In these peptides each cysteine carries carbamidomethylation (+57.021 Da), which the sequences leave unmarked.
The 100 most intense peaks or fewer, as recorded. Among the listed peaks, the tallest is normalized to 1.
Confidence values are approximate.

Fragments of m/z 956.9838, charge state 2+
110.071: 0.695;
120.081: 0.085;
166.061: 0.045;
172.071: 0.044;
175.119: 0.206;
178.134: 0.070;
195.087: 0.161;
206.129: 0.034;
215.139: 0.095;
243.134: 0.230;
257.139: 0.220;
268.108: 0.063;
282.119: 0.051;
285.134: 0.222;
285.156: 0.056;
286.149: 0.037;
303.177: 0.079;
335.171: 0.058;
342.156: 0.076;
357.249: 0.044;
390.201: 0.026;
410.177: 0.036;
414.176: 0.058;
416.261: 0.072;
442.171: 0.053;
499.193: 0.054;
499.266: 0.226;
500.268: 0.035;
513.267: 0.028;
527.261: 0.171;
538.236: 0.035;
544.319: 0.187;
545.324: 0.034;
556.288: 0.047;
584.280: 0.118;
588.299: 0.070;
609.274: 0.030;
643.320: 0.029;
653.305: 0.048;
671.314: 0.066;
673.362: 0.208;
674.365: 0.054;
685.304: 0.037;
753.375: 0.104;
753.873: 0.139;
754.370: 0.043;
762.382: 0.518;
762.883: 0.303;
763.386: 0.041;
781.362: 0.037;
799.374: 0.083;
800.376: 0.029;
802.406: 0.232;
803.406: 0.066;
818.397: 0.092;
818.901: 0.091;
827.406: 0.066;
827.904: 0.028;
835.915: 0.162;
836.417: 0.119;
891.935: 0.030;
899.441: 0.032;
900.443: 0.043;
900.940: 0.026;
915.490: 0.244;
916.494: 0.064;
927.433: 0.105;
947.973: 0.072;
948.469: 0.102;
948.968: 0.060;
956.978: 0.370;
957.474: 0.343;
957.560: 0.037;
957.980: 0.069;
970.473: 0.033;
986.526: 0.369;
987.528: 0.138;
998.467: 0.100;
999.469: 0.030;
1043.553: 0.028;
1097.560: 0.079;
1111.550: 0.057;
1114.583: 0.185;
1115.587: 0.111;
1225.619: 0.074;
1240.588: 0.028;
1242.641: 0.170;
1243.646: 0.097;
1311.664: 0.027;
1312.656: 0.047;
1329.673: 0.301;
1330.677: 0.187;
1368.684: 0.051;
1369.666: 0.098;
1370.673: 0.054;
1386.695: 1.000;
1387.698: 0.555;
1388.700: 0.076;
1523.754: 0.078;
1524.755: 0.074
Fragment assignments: y1+ = 175.12, y2+ = 303.18, y3+ = 416.26, y4+ = 544.32, y5+ = 673.36, y6+ = 802.41, y7+ = 915.49, y8+ = 986.53, y9+ = 1114.58, y10+ = 1242.64, y11+ = 1329.67, y12+ = 1386.70, y13+ = 1523.75, y13++ = 762.38, y14++ = 835.92, y15++ = 900.44, b2+ = 243.13, b3+ = 390.20, b4+ = 527.26, b5+ = 584.28, b6+ = 671.31, b7+ = 799.37, b8+ = 927.43, b9+ = 998.47, b10+ = 1111.55, b11+ = 1240.59, y2-NH3+ = 286.15, y9-NH3+ = 1097.56, y10-NH3+ = 1225.62, y11-H2O+ = 1311.66, y11-NH3+ = 1312.66, y12-H2O+ = 1368.68, y12-NH3+ = 1369.67, y13-H2O++ = 753.38, y13-NH3++ = 753.87, y14-NH3++ = 827.41, b6-H2O+ = 653.31, b7-H2O+ = 781.36, a2+ = 215.14, a4+ = 499.27, a5+ = 556.29, a6+ = 643.32, a8+ = 899.44, a9+ = 970.47, precursor-H2O++ = 947.97, precursor-NH3++ = 948.47, precursor++ = 956.98, internal HG = 195.09, internal FH-CO = 257.14, internal HGS = 282.12, internal FH = 285.13, internal FHG = 342.16, internal HGSQ = 410.18, internal EFH = 414.18, Imm-H = 110.07, Imm-F = 120.08, a4+ iso1 = 500.27, y4+ iso1 = 545.32, y5+ iso1 = 674.37, y13-NH3++ iso1 = 754.37, y13++ iso1 = 762.88, y13++ iso2 = 763.39, b7+ iso1 = 800.38, y6+ iso1 = 803.41, y14-NH3++ iso1 = 827.90, y14++ iso1 = 836.42, y15++ iso1 = 900.94, y7+ iso1 = 916.49, precursor-NH3++ iso1 = 948.97, precursor++ iso1 = 957.47, precursor++ iso2 = 957.98, y8+ iso1 = 987.53, b9+ iso1 = 999.47, y9+ iso1 = 1115.59, y10+ iso1 = 1243.65, y11+ iso1 = 1330.68, y12-NH3+ iso1 = 1370.67, y12+ iso1 = 1387.70, y12+ iso2 = 1388.70, y13+ iso1 = 1524.76
Interpretation: LEFHGSQQALEEQLQR [near certain]
Share of listed intensity explained: 92% | Source protein: Probable D-lactate dehydrogenase, mitochondrial (LDHD, Q86WU2) | Position in protein: 326-341 | Neutral mass: 1911.953 Da

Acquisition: The analysed material came from Homo sapiens. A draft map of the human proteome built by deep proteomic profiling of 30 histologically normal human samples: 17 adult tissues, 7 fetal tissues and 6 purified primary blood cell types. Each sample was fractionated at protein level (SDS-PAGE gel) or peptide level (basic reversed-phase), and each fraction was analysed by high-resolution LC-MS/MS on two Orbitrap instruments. Sample conditions: clinical group: histologically normal; time: adult; material: heart; extract: basic reversed-phase peptide fractionation; method: basic reversed-phase fractionation, LTQ Orbitrap Velos; fraction: 03. The method of fragmentation was HCD.